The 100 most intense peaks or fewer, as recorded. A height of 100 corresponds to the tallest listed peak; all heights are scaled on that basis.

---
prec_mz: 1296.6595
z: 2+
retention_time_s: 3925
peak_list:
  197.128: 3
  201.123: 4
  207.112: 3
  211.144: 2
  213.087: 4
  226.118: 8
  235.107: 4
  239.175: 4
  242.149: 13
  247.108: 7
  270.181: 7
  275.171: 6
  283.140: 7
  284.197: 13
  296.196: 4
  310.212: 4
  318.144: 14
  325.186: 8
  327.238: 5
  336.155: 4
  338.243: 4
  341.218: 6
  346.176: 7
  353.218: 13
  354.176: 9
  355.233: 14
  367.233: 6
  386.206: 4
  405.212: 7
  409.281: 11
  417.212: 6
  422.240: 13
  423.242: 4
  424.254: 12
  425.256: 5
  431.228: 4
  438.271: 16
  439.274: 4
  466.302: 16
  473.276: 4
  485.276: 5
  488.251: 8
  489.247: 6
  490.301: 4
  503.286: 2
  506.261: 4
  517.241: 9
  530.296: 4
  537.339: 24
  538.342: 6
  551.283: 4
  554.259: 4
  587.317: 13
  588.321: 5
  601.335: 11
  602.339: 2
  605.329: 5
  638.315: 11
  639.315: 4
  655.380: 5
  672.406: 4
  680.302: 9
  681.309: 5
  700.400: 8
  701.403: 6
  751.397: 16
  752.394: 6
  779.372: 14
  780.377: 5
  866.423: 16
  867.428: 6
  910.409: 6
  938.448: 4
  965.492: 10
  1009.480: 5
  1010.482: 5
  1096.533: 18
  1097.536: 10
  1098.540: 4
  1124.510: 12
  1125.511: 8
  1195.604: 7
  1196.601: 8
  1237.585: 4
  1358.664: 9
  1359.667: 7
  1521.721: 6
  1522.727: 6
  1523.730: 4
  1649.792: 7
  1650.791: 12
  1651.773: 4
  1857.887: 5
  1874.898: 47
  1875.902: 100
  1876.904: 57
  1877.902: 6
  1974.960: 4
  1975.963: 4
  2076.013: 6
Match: LGLAYTVPQGAYYVMVDISEFGAK
Estimated confidence: almost certain
Formula: C121H182N26O35S | Calculated mass: 2591.2982 Da | Error: +2.4 ppm | Explained intensity: 62% | Bond coverage: 15 of 23 | Taxon: Acetivibrio thermocellus | Order not shown by the fragments: L1-L3, Y5-V7, P8-Q9, G10-A11, G22-K24
Peak assignments:
- 275.17: y3+
- 422.24: y4+
- 551.28: y5+
- 638.32: y6+
- 751.40: y7+
- 866.42: y8+
- 965.49: y9+
- 1096.53: y10+
- 1195.60: y11+
- 1358.66: y12+
- 1521.72: y13+
- 1649.79: y15+
- 1874.90: y17+
- 284.20: b3+
- 355.23: b4+
- 201.12: y2-NH3+
- 405.21: y4-NH3+
- 1857.89: y17-NH3+
- 601.34: b6-H2O+
- 700.40: b7-H2O+
- 327.24: a4+
- 242.15: GLA internal
- 283.14: PQG internal
- 318.14: AYT-H2O internal
- 325.19: VPQ internal
- 336.16: AYT internal
- 354.18: PQGA internal
- 517.24: PQGAY internal
- 680.30: PQGAYY internal
- 423.24: y4+ 13C
- 602.34: b6-H2O+ 13C
- 639.32: y6+ 13C
- 681.31: PQGAYY internal 13C
- 701.40: b7-H2O+ 13C
- 752.39: y7+ 13C
- 867.43: y8+ 13C
- 1097.54: y10+ 13C
- 1098.54: y10+ 13C2
- 1196.60: y11+ 13C
- 1359.67: y12+ 13C
- 1522.73: y13+ 13C
- 1523.73: y13+ 13C2
- 1650.79: y15+ 13C
- 1875.90: y17+ 13C
- 1876.90: y17+ 13C2
- 1877.90: y17+ 13C3

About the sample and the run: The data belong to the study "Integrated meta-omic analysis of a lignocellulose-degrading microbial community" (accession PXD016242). Recorded for this sample: organism: SEM1b microbial consortium (Ruminiclostridium thermocellum, Coprothermobacter proteolyticus, Methanothermobacter thermautotrophicus and others); material: cells from culture; medium: spruce cellulose medium; time: 13 h. The digest was prepared with trypsin. The peptide ions were fragmented by HCD; the mass spectrometer was Q Exactive.